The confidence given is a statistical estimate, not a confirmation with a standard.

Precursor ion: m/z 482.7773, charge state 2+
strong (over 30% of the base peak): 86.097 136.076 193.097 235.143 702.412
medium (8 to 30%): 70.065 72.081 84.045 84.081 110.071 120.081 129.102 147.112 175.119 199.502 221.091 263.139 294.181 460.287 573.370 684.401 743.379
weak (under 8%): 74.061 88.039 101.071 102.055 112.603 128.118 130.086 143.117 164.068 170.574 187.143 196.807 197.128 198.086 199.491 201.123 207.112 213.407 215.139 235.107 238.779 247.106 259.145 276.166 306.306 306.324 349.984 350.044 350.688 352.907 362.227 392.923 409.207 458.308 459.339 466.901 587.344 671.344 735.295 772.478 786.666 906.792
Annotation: V immonium 72.081, T immonium 74.061, E-H2O immonium 84.045, L/I immonium 86.097, E immonium 102.055, Y immonium 136.076, y1 175.119, LT-CO internal 187.143, LT-H2O internal 197.128, LT internal 215.139, a2 235.143, b2 263.139, y2 276.166, y4 460.287, y5 573.370, y6-H2O 684.401, y6 702.412
Call: YVELALTR
Est. probability: 98%
PTMs: none | Formula: C44H73N11O13 | Theoretical neutral mass: 963.5389 Da | Error: +1.2 ppm | Bond coverage: 5 of 7 | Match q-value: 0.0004 | From protein: Putative importin 7 (A0A3Q0KM42) | Residues: 764-771 | Observed mass: 963.540 Da | Residues whose order the peaks leave open: Y1-V2, A5-L6

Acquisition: Sampled organism(s): Schistosoma mansoni. Conditions of this sample: material: esophageal fragment of adult worm; time: adult, 45 days after mouse infection. Digested with trypsin. The spectra were recorded on Q Exactive HF.